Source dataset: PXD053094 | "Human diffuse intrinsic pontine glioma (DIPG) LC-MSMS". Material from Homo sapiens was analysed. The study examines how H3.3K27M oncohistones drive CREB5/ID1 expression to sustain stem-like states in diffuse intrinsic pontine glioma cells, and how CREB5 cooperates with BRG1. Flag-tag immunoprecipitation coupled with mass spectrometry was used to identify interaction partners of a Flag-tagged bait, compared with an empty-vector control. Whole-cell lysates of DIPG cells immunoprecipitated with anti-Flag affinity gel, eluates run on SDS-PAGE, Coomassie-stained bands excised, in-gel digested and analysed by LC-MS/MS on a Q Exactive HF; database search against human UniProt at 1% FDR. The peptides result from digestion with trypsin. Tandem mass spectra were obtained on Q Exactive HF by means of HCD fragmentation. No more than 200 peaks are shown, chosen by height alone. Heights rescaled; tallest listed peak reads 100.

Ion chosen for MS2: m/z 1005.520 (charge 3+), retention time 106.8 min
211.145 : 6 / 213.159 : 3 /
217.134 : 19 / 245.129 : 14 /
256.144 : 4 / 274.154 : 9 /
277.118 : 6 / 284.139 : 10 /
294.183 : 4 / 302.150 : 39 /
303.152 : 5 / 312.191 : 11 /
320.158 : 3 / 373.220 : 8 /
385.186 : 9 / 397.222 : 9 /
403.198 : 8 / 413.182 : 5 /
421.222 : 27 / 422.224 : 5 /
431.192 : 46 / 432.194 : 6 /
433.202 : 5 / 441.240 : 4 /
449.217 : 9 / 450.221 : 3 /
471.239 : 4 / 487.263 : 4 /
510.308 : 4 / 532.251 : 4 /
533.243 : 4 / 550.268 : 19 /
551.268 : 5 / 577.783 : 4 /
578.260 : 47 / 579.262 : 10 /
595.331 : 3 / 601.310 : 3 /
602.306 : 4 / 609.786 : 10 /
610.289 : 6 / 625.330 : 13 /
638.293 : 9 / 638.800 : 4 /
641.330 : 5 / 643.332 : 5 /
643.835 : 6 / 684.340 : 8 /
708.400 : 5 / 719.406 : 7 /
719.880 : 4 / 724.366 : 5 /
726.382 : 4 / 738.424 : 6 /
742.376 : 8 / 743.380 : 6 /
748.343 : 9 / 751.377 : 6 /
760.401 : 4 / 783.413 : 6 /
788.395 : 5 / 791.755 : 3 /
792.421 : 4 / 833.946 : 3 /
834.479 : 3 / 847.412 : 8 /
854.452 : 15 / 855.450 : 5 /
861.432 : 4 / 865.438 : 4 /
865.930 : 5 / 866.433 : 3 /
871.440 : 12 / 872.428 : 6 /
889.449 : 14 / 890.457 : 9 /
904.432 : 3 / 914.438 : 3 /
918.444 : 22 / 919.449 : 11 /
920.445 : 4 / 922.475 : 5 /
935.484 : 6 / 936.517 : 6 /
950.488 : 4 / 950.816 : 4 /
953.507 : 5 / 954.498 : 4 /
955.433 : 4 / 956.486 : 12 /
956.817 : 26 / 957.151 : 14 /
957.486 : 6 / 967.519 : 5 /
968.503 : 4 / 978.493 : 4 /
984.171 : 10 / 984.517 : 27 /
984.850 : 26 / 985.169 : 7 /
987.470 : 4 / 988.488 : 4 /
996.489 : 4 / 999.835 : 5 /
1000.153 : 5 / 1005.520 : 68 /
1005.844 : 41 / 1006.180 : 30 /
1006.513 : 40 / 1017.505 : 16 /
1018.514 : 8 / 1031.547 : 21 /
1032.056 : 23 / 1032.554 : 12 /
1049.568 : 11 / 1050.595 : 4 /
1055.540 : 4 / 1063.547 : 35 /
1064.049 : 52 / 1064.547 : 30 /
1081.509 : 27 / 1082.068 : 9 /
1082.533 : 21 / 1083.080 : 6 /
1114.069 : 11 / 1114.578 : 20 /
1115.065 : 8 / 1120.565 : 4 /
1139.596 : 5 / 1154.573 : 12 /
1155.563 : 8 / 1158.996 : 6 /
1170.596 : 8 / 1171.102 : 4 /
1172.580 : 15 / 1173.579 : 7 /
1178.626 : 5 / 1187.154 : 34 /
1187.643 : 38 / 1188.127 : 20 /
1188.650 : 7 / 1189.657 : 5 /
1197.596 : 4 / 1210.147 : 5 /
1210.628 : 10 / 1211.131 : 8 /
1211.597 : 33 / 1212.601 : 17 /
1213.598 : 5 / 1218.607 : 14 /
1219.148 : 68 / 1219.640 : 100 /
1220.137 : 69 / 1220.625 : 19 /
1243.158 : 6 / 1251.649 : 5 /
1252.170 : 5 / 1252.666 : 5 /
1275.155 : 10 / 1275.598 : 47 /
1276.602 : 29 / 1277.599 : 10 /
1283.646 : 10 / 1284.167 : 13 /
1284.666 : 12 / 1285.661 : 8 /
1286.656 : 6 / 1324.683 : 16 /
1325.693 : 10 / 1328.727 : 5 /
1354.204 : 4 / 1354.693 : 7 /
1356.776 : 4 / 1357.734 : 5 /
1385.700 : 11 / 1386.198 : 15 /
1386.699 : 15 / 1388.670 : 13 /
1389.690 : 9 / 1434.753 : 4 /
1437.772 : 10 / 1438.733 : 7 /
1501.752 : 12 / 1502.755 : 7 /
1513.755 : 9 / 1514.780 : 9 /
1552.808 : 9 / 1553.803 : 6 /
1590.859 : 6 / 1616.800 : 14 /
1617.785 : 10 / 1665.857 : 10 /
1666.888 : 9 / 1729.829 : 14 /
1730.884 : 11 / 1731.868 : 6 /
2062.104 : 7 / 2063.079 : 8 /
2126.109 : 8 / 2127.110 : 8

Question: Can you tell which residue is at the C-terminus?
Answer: R = arginine.

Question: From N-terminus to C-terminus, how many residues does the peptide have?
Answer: A total of 26 residues.

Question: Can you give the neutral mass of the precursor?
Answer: Evaluating 3 × (m/z − 1.00728) gives 3013.538 Da.

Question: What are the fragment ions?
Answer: 373.22 [y3+], 487.26 [y4+], 601.31 [y5+], 748.34 [y6+], 847.41 [y7+], 918.44 [y8+], 1081.51 [y9+], 609.79 [y10++], 1275.60 [y11+], 638.29 [y11++], 1388.67 [y12+], 1501.75 [y13+], 751.38 [y13++], 1616.80 [y14+], 865.44 [y15++], 2126.11 [y18+], 1063.55 [y18++], 1114.07 [y19++], 1170.60 [y20++], 1219.15 [y21++], 1283.65 [y22++], 1385.70 [y24++], 956.49 [y25+++], 245.13 [b2+], 302.15 [b3+], 449.22 [b4+], 578.26 [b5+], 788.40 [b7+], 889.45 [b8+], 1172.58 [b10+], 1513.76 [b13+], 967.52 [b17++], 684.34 [y6-CH4SO+], 783.41 [y7-CH4SO+], 854.45 [y8-CH4SO+], 1017.51 [y9-CH4SO+], 532.25 [y9-H2O++], 1211.60 [y11-CH4SO+], 1324.68 [y12-CH4SO+], 742.38 [y13-H2O++], 1031.55 [y18-CH4SO++], 1082.07 [y19-CH4SO++], 1210.15 [y21-H2O++], 1210.63 [y21-NH3++], 1275.16 [y22-NH3++], 284.14 [b3-H2O+], 871.44 [b8-H2O+], 968.50 [b9-H2O+], 1154.57 [b10-H2O+], 217.13 [a2+], 274.15 [a3+], 421.22 [a4+], 550.27 [a5+], 760.40 [a7+], 999.84 [precursor-NH3+++], 211.15 [int PL], 277.12 [int FE], 294.18 [int PLT-H2O], 312.19 [int PLT], 385.19 [int TPW], 397.22 [int PWI], 431.19 [int PGFE], 432.19 [int AVM[+15.9949]N], 510.31 [int PWIL], 625.33 [int PWILD], 641.33 [int PGFEPL], 303.15 [b3+ isotope], 422.22 [a4+ isotope], 450.22 [b4+ isotope], 551.27 [a5+ isotope], 579.26 [b5+ isotope], 610.29 [y10++ isotope], 638.80 [y11++ isotope], 855.45 [y8-CH4SO+ isotope], 890.46 [b8+ isotope], 919.45 [y8+ isotope], 920.45 [y8+ 2nd isotope], 956.82 [y25+++ isotope], 957.15 [y25+++ 2nd isotope], 957.49 [y25+++ 3rd isotope], 1018.51 [y9-CH4SO+ isotope], 1032.06 [y18-CH4SO++ isotope], 1032.55 [y18-CH4SO++ 2nd isotope], 1064.05 [y18++ isotope], 1064.55 [y18++ 2nd isotope], 1114.58 [y19++ isotope], 1171.10 [y20++ isotope], 1173.58 [b10+ isotope], 1211.13 [y21-NH3++ isotope], 1212.60 [y11-CH4SO+ isotope], 1213.60 [y11-CH4SO+ 2nd isotope], 1219.64 [y21++ isotope], 1220.14 [y21++ 2nd isotope], 1276.60 [y11+ isotope], 1277.60 [y11+ 2nd isotope], 1325.69 [y12-CH4SO+ isotope], 1386.20 [y24++ isotope], 1386.70 [y24++ 2nd isotope], 1502.76 [y13+ isotope], 2127.11 [y18+ isotope]

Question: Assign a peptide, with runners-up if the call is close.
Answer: FPGFEPLTPWILDLLGHYAVM[+15.9949]NNPTR
ID confidence: high, 98%